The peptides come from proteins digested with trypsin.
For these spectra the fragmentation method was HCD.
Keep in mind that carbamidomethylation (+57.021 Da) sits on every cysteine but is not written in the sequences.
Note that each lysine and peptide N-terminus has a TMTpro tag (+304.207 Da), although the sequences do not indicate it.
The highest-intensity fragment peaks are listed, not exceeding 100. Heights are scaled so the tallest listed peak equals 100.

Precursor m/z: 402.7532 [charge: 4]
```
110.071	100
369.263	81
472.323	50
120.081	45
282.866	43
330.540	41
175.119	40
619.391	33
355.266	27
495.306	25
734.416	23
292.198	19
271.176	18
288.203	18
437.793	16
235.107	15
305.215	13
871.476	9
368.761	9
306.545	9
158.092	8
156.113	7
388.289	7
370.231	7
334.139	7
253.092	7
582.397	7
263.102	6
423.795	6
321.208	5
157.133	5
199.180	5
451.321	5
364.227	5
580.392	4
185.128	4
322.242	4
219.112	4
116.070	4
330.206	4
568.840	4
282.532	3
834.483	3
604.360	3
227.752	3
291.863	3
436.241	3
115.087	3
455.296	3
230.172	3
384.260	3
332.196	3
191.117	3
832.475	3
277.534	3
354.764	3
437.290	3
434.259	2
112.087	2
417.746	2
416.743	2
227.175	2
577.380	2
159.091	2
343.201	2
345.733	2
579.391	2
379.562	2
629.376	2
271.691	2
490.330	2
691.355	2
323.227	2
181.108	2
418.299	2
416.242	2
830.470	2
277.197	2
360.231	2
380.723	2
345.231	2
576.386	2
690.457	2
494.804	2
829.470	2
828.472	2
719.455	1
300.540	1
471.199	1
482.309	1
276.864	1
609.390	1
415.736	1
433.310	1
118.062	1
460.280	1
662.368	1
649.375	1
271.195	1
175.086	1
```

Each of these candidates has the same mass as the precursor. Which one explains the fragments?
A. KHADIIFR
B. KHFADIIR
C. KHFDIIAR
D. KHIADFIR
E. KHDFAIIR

Choice E, KHDFAIIR. Matches (b and y ions) = 8 for A, 9 for B, 10 for C, 8 for D and 15 for E.

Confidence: very strong
Explained peaks:
  110.071 Imm-H
  369.263 b1++
  472.323 y4
  120.081 Imm-F
  330.540 b3+++
  175.119 y1
  619.391 y5
  495.306 b3++
  734.416 y6
  292.198 b2+++
  271.176 y2-NH3
  288.203 y2
  437.793 b2++
  235.107 internal-DF-CO
  305.215 intact tag
  871.476 y7
  158.092 y1-NH3
  334.139 internal-DFA
  253.092 internal-HD
  263.102 internal-DF
  157.133 internal-AI-CO
  199.180 internal-II-CO
  185.128 internal-AI
  219.112 internal-FA
  568.840 b4++
  604.360 b5++
  436.241 y7++
  455.296 y4-NH3
  384.260 y3-NH3
  332.196 internal-FAI
  191.117 internal-FA-CO
  112.087 Imm-R-NH3
  227.175 internal-II
  379.562 b4+++
  471.199 internal-HDFA